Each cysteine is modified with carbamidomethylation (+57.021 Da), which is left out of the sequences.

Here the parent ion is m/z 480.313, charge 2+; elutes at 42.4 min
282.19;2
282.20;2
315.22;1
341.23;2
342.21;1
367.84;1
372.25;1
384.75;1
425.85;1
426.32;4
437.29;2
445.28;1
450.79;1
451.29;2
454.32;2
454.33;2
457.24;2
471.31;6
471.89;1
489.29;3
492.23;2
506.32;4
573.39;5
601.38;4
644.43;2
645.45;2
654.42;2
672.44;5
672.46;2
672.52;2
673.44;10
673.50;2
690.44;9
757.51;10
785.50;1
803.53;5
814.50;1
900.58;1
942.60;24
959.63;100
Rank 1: RLALFALR
Chance of being right: 99%
Close rivals: none in contention
Modifications: none | Molecular formula: C45H78N14O9 | Theoretical neutral mass: 958.6076 Da | Intensity explained: 26% | Cleavages seen: 6 of 7 | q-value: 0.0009 | Measured neutral mass: 958.611 Da | Residues whose order the peaks leave open: A6-L7
What each peak is: {"506.32": "y4+", "690.44": "y6+", "803.53": "y7+", "341.23": "b3+", "454.32": "b4+", "601.38": "b5+", "785.50": "b7+", "342.21": "y3-NH3+", "489.29": "y4-NH3+", "437.29": "b4-NH3+", "654.42": "b6-H2O+", "426.32": "a4+", "573.39": "a5+", "757.51": "a7+", "471.31": "prec-H2O++"}

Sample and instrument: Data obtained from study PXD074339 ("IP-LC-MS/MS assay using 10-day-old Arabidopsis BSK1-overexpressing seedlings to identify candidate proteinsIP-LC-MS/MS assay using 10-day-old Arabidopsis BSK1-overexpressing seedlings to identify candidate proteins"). The origin of the sample is Arabidopsis thaliana. Experimental condition: material: seedlings; time: 10 days; extract: anti-GFP immunoprecipitation. Digestion enzyme: trypsin. Mass spectrometer: timsTOF Pro. Fragmentation method: CID.